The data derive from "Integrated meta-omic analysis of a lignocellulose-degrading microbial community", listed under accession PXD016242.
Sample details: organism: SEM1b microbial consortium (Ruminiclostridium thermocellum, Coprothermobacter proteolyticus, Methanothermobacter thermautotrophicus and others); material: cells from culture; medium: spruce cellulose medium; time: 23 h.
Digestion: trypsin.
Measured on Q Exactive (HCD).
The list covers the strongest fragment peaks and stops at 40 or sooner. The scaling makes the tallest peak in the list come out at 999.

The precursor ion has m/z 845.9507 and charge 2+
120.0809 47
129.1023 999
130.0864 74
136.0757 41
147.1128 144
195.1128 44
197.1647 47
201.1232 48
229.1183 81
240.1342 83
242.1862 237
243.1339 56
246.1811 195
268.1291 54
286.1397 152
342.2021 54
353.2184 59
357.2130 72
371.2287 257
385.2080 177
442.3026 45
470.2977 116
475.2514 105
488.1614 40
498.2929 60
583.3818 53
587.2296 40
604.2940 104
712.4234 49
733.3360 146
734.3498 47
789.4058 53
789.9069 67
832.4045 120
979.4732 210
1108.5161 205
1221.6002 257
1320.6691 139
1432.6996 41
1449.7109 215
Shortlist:
1) IKEVLEFVEENDVK (confidence 99%)
PTMs: none
Chemical formula: C76H123N17O26
Monoisotopic mass: 1689.8825 Da
Mass error: +2.6 ppm
Bonds covered: 12 of 13
Source protein: Glutamine synthetase (Cthe_0202, A3DBW4)
Position in protein: 7-20
Protein's organism: Acetivibrio thermocellus
Measured neutral mass: 1689.887 Da
Order taken from the database: N11-D12
Peaks accounted for: 120.0809 imm. F | 129.1023 y1-H2O | 130.0864 y1-NH3 | 147.1128 y1 | 201.1232 internal EV-CO | 229.1183 internal EV | 242.1862 b2 | 243.1339 internal LE | 246.1811 y2 | 342.2021 internal EVL | 353.2184 b3-H2O | 357.2130 internal KEV | 371.2287 b3 | 442.3026 a4 | 470.2977 b4 | 475.2514 y4 | 488.1614 internal EEND | 583.3818 b5 | 604.2940 y5 | 712.4234 b6 | 733.3360 y6 | 789.4058 y13++ | 789.9069 y13++ M+1 | 832.4045 y7 | 979.4732 y8 | 1108.5161 y9 | 1221.6002 y10 | 1320.6691 y11 | 1449.7109 y12